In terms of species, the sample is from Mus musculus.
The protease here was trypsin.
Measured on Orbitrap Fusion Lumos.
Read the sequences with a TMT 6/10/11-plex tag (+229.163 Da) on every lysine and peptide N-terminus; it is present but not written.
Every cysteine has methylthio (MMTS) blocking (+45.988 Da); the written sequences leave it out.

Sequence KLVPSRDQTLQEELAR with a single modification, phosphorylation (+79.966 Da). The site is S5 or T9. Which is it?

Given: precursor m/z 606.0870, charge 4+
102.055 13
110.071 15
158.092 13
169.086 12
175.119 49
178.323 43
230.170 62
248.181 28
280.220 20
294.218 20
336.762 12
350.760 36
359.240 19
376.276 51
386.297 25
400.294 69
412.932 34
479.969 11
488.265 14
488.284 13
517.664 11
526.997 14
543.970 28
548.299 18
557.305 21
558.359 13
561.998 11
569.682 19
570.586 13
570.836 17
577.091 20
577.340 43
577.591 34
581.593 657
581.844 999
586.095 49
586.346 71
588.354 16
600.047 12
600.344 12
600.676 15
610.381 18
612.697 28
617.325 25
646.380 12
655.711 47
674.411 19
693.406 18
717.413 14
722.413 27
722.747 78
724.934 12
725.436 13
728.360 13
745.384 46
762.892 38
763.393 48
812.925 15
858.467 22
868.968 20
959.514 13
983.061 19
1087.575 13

y8 at 959.514 and y9 at 1087.575 can be explained by S5 but not by T9. KLVPS(+79.97)RDQTLQEELAR, modified at S5.

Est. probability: 98%
Annotation:
ion	m/z
y1	175.119
y3	359.240
y4	488.284
y5	617.325
y6	745.384
y7	858.467
y8	959.514
y9	1087.575
b1(2+)	294.218
b2(2+)	350.760
b3(2+)	400.294
y1-17	158.092
y6-17	728.360
y13-98(2+)	762.892
y15-98(2+)	868.968
b13-98(2+)	983.061
prec-98(4+)	581.593
imm E	102.055
whole tag	230.170
prec-98(4+) iso1	581.844
y13-98(2+) iso1	763.393